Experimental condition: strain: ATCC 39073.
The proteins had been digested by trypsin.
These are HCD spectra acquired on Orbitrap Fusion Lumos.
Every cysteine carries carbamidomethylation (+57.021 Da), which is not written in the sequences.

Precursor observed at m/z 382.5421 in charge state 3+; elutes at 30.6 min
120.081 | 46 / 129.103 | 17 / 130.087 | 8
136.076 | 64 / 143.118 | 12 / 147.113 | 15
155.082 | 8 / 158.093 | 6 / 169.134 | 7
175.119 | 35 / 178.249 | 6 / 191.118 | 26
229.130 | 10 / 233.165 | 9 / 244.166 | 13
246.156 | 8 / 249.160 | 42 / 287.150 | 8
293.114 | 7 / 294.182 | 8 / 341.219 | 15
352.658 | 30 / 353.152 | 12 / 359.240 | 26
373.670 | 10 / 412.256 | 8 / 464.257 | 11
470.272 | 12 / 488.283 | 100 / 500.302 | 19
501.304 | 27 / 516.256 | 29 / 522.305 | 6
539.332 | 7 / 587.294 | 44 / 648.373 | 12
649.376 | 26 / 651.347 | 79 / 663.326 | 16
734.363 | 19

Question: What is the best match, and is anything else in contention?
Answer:
1. AFFRPDAPPK - 99%

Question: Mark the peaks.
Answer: imm F (120.081), y1-H2O (129.103), y1-NH3 (130.087), y1 (147.113), a2 (191.118), y2 (244.166), y3 (341.219), y4 (412.256), y8++ (464.257), b6 (734.363)